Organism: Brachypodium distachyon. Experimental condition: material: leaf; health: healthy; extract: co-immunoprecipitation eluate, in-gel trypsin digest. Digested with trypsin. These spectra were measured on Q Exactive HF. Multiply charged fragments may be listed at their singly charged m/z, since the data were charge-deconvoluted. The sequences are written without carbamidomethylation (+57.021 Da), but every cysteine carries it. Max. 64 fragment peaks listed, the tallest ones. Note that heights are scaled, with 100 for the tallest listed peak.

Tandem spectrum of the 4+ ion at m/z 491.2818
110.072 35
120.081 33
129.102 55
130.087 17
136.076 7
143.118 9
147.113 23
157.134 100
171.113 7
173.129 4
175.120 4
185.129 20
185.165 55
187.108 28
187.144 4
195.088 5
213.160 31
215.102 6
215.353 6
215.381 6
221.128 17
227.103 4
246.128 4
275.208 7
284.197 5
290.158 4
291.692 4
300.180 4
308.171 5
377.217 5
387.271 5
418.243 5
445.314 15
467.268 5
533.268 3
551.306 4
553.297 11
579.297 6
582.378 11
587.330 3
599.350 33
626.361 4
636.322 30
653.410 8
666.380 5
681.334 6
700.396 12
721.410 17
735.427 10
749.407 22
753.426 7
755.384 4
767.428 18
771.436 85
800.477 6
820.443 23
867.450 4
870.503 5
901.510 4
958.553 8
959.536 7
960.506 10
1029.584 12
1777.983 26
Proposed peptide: AIADRVHGLAGTFAHGLKK
Confidence in the match: near certain
Chemical formula: C88H144N28O23
Theoretical neutral mass: 1961.0959 Da
From protein: Glycine cleavage system P protein (LOC100845191, I1HQW3)
Location: 418-436
Residues the ladder does not order: A1-I2, A3-V6, H7-G8, G11-T12, G16-L17
Explained peaks:
m/z 110.072: immonium H
m/z 120.081: immonium F
m/z 129.102: y1-H2O
m/z 130.087: y1-NH3
m/z 147.113: y1
m/z 157.134: a2
m/z 185.129: b2
m/z 275.208: y2
m/z 291.692: y5++
m/z 308.171: internal-HGL
m/z 445.314: y4
m/z 467.268: b9++
m/z 582.378: y5
m/z 626.361: b6
m/z 653.410: y6
m/z 800.477: y7
m/z 820.443: b8
m/z 958.553: y9
m/z 1029.584: y10
m/z 1777.983: y17